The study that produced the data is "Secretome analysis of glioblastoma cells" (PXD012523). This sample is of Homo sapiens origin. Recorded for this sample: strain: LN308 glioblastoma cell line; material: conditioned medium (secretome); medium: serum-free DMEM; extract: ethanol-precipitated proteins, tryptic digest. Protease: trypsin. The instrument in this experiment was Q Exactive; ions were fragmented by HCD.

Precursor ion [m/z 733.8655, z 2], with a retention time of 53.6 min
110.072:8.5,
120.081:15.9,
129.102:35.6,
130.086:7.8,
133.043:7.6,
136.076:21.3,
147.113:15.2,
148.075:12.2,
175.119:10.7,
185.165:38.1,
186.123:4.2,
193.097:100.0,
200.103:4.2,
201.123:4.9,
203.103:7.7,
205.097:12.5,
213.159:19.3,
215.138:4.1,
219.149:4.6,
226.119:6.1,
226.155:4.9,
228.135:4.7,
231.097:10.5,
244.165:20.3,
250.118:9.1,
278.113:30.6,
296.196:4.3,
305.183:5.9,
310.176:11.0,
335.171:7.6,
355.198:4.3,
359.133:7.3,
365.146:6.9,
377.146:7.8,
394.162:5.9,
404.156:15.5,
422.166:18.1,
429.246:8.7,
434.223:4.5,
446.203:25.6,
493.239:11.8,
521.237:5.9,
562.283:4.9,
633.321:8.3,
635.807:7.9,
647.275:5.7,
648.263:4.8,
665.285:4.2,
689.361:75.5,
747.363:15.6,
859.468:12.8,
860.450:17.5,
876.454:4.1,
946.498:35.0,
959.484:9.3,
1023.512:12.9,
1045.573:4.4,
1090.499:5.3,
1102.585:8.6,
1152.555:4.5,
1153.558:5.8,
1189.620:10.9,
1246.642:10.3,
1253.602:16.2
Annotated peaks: 147.113 (y1), 244.165 (y2), 429.246 (y4), 689.361 (y6), 859.468 (y8), 946.498 (y9), 1045.573 (y10), 1102.585 (y11), 1189.620 (y12), 1246.642 (y13), 278.113 (b2), 365.146 (b3), 422.166 (b4), 521.237 (b5), 665.285 (b7), 129.102 (y1-18), 130.086 (y1-17), 226.155 (y2-18), 355.198 (y3-17), 404.156 (b4-18), 647.275 (b7-18), 193.097 (a1), 250.118 (a2), 493.239 (a5), 226.119 (int QP), 446.203 (int PYGQ), 136.076 (immonium Y)
Best match: (cam)-YGSGVSGIPYGQPK, 90%
PTMs: carbamidomethylation on the N-terminus | Molecular formula: C66H99N17O21 | Error: -2.5 ppm | Backbone bonds with an ion: 11 of 13 | Taxon: Homo sapiens | Observed mass: 1465.716 Da